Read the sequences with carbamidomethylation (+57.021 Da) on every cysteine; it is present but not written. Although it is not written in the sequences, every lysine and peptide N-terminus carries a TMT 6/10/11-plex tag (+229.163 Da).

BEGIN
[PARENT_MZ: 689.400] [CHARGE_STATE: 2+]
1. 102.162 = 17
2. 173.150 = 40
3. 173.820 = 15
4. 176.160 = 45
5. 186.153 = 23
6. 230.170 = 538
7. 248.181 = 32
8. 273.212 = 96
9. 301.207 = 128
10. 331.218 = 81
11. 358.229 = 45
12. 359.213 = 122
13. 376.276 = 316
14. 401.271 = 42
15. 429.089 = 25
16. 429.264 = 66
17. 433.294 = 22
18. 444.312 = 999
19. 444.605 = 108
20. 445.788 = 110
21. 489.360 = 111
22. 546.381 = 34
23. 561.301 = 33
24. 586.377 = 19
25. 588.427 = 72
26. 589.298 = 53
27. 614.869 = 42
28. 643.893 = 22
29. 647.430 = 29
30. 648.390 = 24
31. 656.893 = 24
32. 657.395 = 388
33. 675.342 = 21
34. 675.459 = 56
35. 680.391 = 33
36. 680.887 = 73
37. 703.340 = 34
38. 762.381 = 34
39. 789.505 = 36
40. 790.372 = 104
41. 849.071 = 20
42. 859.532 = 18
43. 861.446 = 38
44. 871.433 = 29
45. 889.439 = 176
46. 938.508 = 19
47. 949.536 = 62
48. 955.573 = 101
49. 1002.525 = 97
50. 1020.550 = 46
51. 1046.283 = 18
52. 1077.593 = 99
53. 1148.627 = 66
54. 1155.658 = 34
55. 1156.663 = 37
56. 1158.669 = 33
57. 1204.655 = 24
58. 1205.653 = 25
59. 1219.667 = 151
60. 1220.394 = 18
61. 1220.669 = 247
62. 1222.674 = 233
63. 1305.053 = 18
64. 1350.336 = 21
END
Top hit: AGACNSVIK (prob. 99%)
PTMs: only the fixed ones
Chemical formula: C53[13C]8H106N14[15N]2O17S
Share of listed intensity explained: 42%
Bonds covered: 8 of 8
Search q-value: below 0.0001
Organism: Rattus norvegicus
Precursor neutral mass: 1376.785 Da
Order not shown by the fragments: none
Peak assignments:
| m/z | ion |
|---|---|
| 230.170 | intact tag |
| 273.212 | a1 |
| 301.207 | b1 |
| 358.229 | b2 |
| 376.276 | y1 |
| 401.271 | a3 |
| 429.264 | b3 |
| 489.360 | y2 |
| 561.301 | a4 |
| 588.427 | y3 |
| 589.298 | b4 |
| 675.342 | a5 |
| 675.459 | y4 |
| 680.391 | precursor-18^2 |
| 680.887 | precursor-17^2 |
| 703.340 | b5 |
| 762.381 | a6 |
| 789.505 | y5 |
| 790.372 | b6 |
| 861.446 | a7 |
| 871.433 | b7-18 |
| 889.439 | b7 |
| 949.536 | y6 |
| 1002.525 | b8 |
| 1077.593 | y8 |

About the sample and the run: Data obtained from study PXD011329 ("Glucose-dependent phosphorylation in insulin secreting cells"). Source organism: Rattus norvegicus. The sample: strain: INS-1E; material: cell lysate; medium: Krebs-Ringer bicarbonate HEPES buffer; multiplexed conditions: high glucose 16.7 mM and low glucose 2.5 mM at 5, 30 and 60 min. The proteins underwent trypsin digestion. Analysis was carried out on LTQ Orbitrap Elite.